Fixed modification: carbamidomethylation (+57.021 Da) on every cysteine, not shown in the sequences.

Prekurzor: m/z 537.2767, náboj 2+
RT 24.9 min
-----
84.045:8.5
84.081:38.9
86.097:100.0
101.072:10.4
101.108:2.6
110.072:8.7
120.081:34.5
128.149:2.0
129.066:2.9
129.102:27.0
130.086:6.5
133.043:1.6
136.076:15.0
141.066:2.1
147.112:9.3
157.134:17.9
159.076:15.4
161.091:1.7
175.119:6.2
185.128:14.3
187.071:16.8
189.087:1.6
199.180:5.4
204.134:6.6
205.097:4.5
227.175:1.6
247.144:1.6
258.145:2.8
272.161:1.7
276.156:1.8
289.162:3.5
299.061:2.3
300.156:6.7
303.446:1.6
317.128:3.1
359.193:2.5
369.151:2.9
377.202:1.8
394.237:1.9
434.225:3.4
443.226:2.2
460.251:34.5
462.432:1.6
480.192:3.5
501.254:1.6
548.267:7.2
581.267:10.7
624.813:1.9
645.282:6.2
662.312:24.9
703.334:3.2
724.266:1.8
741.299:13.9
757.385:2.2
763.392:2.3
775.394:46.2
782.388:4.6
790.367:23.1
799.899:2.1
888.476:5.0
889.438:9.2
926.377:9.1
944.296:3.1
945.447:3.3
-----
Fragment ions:
| m/z | ion |
|---|---|
| 147.112 | y1 +K |
| 204.134 | y2 +G |
| 782.388 | y7 |
| 945.447 | y8 +Y |
| 129.102 | y1-18 |
| 130.086 | y1-17 |
| 101.108 | a1 |
| 84.081 | immonium K-17 |
| 133.043 | immonium C(cam) |
| 136.076 | immonium Y |
Candidate peptides:
1. KYGCVYVGK, 0.90
Modifications: only the fixed ones | Molecular formula: C49H76N12O13S | Theoretical neutral mass: 1072.5376 Da | Explained intensity: 19% | Bonds covered: 4 of 8 | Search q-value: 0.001 | Stretches of unproven order: G3-V7

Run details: The material is from Schistosoma mansoni. Recorded for this sample: material: esophageal fragment; time: adult, 45 days after mouse infection. Proteolysis: trypsin.